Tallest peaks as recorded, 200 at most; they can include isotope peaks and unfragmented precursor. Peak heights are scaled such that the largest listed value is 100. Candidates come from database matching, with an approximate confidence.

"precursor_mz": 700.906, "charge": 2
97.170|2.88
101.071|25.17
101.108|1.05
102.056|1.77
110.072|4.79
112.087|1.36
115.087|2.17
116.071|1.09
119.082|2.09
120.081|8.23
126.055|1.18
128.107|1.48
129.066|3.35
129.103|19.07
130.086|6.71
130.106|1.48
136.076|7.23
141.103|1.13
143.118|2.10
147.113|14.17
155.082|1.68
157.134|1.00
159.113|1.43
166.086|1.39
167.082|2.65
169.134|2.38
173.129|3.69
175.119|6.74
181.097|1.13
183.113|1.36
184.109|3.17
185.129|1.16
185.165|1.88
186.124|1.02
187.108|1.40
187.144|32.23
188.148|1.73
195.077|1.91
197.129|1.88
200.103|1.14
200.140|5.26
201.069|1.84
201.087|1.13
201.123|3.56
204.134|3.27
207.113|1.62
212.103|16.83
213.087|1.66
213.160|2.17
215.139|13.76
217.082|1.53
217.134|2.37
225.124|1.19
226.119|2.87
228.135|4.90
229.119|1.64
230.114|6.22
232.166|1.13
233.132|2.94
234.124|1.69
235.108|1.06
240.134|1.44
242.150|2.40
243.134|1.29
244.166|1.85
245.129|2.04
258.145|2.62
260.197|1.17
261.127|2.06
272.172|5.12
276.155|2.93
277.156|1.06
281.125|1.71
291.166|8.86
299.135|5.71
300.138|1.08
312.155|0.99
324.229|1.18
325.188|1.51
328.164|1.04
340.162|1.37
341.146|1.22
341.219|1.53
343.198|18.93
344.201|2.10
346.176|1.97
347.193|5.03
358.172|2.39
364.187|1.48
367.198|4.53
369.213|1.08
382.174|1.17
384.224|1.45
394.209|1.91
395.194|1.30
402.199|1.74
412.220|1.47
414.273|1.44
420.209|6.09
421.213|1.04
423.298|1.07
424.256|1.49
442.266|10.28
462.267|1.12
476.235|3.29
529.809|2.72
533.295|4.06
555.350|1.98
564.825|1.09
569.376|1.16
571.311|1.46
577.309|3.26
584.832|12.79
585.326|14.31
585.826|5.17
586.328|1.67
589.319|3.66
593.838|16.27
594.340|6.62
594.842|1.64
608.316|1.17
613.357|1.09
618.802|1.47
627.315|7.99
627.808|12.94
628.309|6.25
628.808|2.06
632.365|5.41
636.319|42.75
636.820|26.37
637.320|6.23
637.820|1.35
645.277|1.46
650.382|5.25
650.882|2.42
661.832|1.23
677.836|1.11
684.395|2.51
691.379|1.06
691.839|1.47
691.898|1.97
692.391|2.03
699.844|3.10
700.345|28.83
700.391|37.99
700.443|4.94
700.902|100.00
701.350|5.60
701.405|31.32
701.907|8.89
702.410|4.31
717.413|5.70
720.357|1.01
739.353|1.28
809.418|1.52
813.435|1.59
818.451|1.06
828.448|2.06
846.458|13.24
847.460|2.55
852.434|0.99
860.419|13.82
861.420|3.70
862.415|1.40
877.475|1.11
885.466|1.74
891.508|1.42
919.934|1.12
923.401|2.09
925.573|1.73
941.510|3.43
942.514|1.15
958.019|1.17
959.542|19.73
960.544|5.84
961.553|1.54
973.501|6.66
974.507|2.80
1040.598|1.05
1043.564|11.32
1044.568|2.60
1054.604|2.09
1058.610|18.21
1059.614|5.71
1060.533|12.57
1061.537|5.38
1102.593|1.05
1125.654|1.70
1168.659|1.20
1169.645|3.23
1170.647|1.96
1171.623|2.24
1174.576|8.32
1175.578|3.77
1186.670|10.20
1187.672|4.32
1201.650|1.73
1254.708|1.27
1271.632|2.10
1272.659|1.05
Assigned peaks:
- y1 +K, 147.113
- y2 +E, 276.155
- y3 +A, 347.193
- y4 +E, 476.235
- y5 +L, 589.319
- y6 +K, 717.413
- y7 +E, 846.458
- y8 +I, 959.542
- y9 +V, 1058.610
- y9 2+, 529.809
- y10 +Q, 1186.670
- y10 2+, 593.838
- y11 2+ +L, 650.382
- b2 +TL, 215.139
- b3 +Q, 343.198
- b4 +V, 442.266
- b5 +I, 555.350
- b6 +E, 684.395
- b8 +KL, 925.573
- b10 +EA, 1125.654
- y1-H2O, 129.103
- y1-NH3, 130.086
- y2-H2O, 258.145
- y5-H2O, 571.311
- y7-H2O, 828.448
- y9-H2O, 1040.598
- y10-H2O, 1168.659
- y10-NH3, 1169.645
- y10-H2O 2+, 584.832
- y10-NH3 2+, 585.326
- b2-H2O, 197.129
- b3-H2O, 325.188
- b4-H2O, 424.256
- a2, 187.144
- a4, 414.273
- prec-H2O 2+, 691.898
- prec-NH3 2+, 692.391
- prec 2+, 700.902
- internal VI-CO, 185.165
- internal QV-CO, 200.140
- internal EA, 201.087
- internal VI, 213.160
- internal IE-H2O, 225.124
- internal QV, 228.135
- internal LQ, 242.150
- internal IE, 243.134
- internal LQV, 341.219
- imm(Q), 101.071
- imm(K), 101.108
- imm(E), 102.056
- y1-H2O isotope, 130.106
- a2 isotope, 188.148
- y2 isotope, 277.156
- b3 isotope, 344.201
- y10-NH3 2+ isotope, 585.826
- y10-NH3 2+ 2nd isotope, 586.328
- y10 2+ isotope, 594.340
- y10 2+ 2nd isotope, 594.842
- y11 2+ isotope, 650.882
- prec 2+ isotope, 701.405
- prec 2+ 2nd isotope, 701.907
- prec 2+ 3rd isotope, 702.410
- y7 isotope, 847.460
- y8 isotope, 960.544
- y8 2nd isotope, 961.553
- y9 isotope, 1059.614
- y10-NH3 isotope, 1170.647
- y10 isotope, 1187.672
Sequence: TLQVIEKLEAEK, 0.99
Share of listed intensity explained: 51%; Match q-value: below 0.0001

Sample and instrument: The origin of the sample is Drosophila melanogaster. The sample: strain: S2R+; material: cells; genotype: control knockdown (lacZ dsRNA). Protease: trypsin. Precursors were fragmented using HCD; instrument: Q Exactive Plus.